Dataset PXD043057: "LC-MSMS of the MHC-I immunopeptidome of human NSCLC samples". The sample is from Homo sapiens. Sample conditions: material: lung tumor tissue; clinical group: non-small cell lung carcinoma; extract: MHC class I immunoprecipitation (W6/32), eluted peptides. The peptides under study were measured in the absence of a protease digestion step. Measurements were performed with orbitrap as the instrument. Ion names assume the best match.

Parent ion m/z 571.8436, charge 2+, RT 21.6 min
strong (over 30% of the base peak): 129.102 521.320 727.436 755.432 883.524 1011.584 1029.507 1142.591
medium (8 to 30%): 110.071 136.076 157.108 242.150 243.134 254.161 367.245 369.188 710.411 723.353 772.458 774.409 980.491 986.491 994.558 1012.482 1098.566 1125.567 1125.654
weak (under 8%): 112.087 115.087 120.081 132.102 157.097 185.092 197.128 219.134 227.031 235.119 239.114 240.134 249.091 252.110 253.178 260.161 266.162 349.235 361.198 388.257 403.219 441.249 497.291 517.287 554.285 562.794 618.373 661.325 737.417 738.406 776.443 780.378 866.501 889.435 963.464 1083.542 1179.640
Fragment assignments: 132.10 = y1 +L | 260.16 = y2 +Q | 388.26 = y3 +K | 776.44 = y7 | 254.16 = b2 +RP | 367.25 = b3 +L | 521.32 = b5 +PG | 618.37 = b6 +P | 755.43 = b7 +H | 883.52 = b8 +K | 1011.58 = b9 +Q | 242.15 = y2-H2O | 243.13 = y2-NH3 | 349.24 = b3-H2O | 737.42 = b7-H2O | 738.41 = b7-NH3 | 866.50 = b8-NH3 | 994.56 = b9-NH3 | 497.29 = b9-H2O++ | 727.44 = a7 | 517.29 = int. PGPHK | 110.07 = immonium H | 112.09 = immonium R-NH3
First choice: RPLPGPHKQL
Estimated confidence: 0.99
PTMs: none; Monoisotopic mass: 1141.6720 Da; Precursor error: +0.6 ppm; Matched intensity: 45%; Bond coverage: 7 of 9; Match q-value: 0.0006; Protein match: Cytochrome P450 2S1 (CYP2S1, Q96SQ9); Location: 228-237; Stretches of unproven order: R1-P2, P4-G5